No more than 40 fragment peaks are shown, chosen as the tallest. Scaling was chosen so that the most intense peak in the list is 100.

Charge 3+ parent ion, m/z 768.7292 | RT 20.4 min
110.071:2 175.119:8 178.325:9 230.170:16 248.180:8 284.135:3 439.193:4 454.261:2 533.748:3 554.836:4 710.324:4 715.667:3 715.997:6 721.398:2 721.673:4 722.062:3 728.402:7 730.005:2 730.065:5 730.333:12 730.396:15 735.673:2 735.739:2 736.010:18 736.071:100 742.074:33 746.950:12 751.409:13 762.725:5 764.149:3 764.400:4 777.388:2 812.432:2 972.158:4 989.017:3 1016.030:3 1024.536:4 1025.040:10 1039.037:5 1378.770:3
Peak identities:
- 175.119: y1 +R
- 751.409: y7
- 554.836: y8^2 +K[TMT6plex]
- 812.432: y12^2
- 777.388: b9^2
- 728.402: b9-98^2
- 736.071: precursor-98^3
- 762.725: precursor-18^3
- 230.170: tag ion
Proposed peptides:
1) [TMT6plex]-AGRS[Phospho]QEEEK[TMT6plex]PPPPSTR | 90%
Mods: a TMT 6/10/11-plex tag on the N-terminus, phosphorylation on S4 and a TMT 6/10/11-plex tag on K9 | Calculated mass: 2303.1677 Da | Explained intensity: 45% | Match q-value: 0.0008 | Observed mass: 2303.166 Da | Order not fixed by the main ion series: A1-S4, Q5-E8, P10-T15

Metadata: The sample originates from Mus musculus. Sample conditions: strain: C57BL/6J; material: quadriceps muscle; extract: TiO2 phosphopeptide enrichment (acetyl-lysine flow-through); sex: female; mixed groups: young, aged, aged + Corylin, pooled reference. The enzyme used for digestion was trypsin. Mass spectrometer: Orbitrap Fusion Lumos.